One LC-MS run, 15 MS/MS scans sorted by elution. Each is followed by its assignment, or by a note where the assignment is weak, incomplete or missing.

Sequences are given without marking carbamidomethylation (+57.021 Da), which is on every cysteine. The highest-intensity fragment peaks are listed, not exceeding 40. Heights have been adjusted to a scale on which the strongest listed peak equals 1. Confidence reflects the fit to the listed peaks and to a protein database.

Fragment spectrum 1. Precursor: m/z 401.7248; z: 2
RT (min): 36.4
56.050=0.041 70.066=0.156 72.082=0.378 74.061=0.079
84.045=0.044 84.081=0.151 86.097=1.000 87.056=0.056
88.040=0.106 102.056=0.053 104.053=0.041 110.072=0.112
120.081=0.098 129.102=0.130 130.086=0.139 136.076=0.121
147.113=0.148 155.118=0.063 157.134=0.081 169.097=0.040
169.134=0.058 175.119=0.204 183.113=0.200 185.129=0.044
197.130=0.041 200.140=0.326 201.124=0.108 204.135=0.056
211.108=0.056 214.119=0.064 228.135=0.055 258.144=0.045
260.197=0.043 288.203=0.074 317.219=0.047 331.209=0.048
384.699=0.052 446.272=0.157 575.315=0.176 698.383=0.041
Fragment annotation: 175.12 -> y1, 288.20 -> y2, 446.27 -> y4, 575.32 -> y5, 228.14 -> b2, 211.11 -> b2-NH3, 87.06 -> a1, 200.14 -> a2, 157.13 -> AL-CO internal, 185.13 -> AL internal, 84.05 -> imm E-H2O, 86.10 -> imm L/I, 102.06 -> imm E
Potential peptides: {"NLESALR": "about even"}

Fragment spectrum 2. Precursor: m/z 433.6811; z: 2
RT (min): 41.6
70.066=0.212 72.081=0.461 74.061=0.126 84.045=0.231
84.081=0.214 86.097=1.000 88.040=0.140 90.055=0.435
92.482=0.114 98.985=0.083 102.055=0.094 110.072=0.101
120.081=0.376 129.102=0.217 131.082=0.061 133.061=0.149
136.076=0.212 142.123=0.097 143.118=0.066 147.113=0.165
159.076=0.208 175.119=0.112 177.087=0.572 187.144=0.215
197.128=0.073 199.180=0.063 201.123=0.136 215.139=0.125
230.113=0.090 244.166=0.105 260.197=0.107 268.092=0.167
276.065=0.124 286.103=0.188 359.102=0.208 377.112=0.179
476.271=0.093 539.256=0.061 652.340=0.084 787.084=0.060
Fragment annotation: 90.06 -> y1, 177.09 -> y2, 276.07 -> b2, 377.11 -> b3, 159.08 -> y2-H2O, 230.11 -> y3-H2O, 359.10 -> b3-H2O, 88.04 -> a1, 74.06 -> imm T, 84.05 -> imm E-H2O, 86.10 -> imm L/I, 102.06 -> imm E
Potential peptides: {"DCTIEASA": "more likely than not"}

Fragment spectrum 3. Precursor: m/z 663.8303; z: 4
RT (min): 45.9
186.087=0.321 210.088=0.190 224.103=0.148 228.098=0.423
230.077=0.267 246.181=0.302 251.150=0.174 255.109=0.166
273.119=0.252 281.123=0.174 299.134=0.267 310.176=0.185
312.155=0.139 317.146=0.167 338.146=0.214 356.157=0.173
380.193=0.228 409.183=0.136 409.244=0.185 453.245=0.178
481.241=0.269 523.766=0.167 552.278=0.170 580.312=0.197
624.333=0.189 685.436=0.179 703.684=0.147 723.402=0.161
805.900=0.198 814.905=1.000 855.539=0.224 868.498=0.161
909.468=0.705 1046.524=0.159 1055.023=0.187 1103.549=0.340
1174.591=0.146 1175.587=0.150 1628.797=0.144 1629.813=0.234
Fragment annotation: none made
Potential peptides: no peptide assigned

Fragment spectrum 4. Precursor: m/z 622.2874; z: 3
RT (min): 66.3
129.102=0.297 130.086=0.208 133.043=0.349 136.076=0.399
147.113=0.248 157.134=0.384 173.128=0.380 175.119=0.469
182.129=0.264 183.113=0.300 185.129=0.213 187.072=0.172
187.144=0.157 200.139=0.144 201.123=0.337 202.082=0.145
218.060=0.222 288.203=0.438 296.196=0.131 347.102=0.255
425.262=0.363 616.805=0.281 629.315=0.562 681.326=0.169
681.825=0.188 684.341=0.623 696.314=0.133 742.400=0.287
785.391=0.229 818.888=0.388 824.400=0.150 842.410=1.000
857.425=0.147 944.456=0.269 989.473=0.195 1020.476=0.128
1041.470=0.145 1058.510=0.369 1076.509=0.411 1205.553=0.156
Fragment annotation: none made
Potential peptides: no peptide assigned

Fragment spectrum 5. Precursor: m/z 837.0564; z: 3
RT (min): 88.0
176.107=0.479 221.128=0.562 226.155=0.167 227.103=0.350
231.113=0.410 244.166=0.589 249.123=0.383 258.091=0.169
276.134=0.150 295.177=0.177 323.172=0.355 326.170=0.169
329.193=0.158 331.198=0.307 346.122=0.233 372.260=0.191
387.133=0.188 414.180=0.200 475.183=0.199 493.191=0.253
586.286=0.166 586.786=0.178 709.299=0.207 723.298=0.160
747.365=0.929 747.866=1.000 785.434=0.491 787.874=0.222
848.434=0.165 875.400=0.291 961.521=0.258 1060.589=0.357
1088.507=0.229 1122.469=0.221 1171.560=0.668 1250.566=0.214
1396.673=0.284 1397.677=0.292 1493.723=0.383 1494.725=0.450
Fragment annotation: none made
Potential peptides: unidentified

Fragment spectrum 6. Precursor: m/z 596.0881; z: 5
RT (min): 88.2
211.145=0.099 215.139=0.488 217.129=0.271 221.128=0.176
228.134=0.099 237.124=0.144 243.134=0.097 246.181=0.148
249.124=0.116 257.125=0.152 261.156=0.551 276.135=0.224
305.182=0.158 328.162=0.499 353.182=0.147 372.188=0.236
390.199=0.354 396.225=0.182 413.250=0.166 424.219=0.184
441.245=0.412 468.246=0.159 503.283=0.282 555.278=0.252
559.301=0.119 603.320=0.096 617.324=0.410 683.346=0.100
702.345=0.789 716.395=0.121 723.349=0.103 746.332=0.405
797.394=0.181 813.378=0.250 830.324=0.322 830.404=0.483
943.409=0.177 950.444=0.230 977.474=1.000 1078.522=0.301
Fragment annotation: none made
Potential peptides: unknown

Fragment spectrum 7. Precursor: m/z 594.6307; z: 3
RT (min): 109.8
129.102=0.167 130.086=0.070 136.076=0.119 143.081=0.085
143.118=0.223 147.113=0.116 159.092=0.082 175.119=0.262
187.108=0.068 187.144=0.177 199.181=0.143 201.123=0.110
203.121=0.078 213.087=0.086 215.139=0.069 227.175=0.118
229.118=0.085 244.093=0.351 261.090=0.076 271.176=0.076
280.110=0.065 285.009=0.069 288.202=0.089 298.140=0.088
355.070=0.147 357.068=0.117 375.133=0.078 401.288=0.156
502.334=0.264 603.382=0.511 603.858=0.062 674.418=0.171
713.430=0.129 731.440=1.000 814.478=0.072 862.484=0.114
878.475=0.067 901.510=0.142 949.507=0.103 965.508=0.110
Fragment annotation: none made
Potential peptides: no confident match

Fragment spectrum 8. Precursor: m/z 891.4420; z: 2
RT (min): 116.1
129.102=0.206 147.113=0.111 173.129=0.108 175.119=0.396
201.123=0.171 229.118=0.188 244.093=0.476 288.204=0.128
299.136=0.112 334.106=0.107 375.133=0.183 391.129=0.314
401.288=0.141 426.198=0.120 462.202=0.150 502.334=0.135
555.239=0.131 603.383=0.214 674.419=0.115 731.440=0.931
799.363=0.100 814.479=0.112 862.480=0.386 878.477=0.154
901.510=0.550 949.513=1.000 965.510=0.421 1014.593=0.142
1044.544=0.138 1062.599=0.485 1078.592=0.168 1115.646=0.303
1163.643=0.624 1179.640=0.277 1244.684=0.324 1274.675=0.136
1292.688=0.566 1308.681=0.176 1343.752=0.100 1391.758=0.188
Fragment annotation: none made
Potential peptides: unidentified

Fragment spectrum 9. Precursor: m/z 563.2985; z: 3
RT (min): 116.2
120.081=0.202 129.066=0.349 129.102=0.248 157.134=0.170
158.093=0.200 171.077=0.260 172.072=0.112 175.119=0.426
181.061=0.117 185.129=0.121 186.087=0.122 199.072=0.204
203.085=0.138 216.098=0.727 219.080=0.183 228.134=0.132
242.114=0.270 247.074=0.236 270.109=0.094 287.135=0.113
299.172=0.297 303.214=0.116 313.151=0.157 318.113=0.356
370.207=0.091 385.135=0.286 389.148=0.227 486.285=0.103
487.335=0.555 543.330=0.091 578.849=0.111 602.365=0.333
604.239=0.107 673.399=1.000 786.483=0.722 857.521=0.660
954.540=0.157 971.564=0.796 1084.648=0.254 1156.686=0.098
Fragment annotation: none made
Potential peptides: unassigned

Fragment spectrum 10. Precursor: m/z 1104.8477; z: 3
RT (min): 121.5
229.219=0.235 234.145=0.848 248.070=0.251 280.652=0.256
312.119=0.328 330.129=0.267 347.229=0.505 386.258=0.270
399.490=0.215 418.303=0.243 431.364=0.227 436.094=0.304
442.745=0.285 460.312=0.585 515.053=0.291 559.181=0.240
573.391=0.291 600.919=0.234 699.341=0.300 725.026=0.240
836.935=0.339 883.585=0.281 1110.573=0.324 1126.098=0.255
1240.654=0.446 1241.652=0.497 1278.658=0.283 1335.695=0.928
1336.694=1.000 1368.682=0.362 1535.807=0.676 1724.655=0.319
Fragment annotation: none made
Potential peptides: unassigned

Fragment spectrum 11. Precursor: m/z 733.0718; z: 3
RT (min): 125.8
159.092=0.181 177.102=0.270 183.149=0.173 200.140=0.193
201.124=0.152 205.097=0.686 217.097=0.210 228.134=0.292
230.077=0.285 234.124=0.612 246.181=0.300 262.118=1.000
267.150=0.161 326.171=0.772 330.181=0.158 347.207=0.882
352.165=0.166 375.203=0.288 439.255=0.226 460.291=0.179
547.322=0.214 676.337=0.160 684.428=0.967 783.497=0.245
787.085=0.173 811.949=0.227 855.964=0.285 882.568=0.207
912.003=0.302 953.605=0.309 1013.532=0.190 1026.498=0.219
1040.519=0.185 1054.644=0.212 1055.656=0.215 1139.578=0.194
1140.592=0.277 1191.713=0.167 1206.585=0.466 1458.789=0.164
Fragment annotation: none made
Potential peptides: unknown

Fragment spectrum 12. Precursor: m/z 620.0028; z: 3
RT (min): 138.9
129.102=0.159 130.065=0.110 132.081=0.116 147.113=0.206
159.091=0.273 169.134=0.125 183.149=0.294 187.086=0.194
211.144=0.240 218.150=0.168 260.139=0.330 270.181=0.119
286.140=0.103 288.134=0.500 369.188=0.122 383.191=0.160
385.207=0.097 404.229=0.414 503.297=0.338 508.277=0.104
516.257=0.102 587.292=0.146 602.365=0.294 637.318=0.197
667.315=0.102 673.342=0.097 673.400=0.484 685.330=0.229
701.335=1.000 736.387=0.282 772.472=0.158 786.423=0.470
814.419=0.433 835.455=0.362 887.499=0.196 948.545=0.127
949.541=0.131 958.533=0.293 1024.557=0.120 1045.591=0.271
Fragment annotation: none made
Potential peptides: unknown

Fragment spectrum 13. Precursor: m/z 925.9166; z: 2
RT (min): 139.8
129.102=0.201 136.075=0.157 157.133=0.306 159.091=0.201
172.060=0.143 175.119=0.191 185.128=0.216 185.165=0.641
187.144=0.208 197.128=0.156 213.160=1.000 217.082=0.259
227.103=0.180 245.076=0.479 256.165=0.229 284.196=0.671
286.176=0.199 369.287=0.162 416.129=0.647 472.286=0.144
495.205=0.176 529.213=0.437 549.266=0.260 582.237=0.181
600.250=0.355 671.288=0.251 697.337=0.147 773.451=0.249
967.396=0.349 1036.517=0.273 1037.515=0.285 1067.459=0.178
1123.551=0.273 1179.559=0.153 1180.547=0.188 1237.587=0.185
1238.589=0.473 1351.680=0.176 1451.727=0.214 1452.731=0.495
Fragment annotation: none made
Potential peptides: not identified

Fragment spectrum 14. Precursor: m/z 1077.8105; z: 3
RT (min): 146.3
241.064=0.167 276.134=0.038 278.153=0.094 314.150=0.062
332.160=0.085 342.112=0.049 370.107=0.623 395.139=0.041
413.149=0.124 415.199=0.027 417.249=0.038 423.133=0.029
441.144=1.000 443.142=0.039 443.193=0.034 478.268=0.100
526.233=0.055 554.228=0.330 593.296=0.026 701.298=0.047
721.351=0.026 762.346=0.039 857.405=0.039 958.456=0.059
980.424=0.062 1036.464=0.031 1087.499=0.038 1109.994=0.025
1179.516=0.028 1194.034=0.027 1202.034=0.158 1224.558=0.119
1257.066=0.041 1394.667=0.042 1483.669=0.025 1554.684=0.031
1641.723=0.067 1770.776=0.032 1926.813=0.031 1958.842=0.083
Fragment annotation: none made
Potential peptides: no reliable match

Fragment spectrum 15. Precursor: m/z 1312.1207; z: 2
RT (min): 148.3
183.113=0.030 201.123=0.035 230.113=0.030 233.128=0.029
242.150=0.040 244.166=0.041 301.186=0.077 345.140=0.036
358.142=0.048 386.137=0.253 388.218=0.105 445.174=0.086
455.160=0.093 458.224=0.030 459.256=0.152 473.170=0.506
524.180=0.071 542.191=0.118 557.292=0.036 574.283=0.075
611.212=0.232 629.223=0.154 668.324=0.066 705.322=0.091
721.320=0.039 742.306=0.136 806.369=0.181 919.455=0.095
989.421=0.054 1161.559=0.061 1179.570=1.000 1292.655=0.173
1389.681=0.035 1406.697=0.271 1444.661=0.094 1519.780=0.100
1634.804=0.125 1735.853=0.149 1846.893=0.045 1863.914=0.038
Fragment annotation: none made
Potential peptides: unidentified

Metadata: The origin of the sample is Dicentrarchus labrax. The sample: material: liver; time: 85 days of feeding. Digest: trypsin. The mass spectrometer used for acquisition was Q Exactive.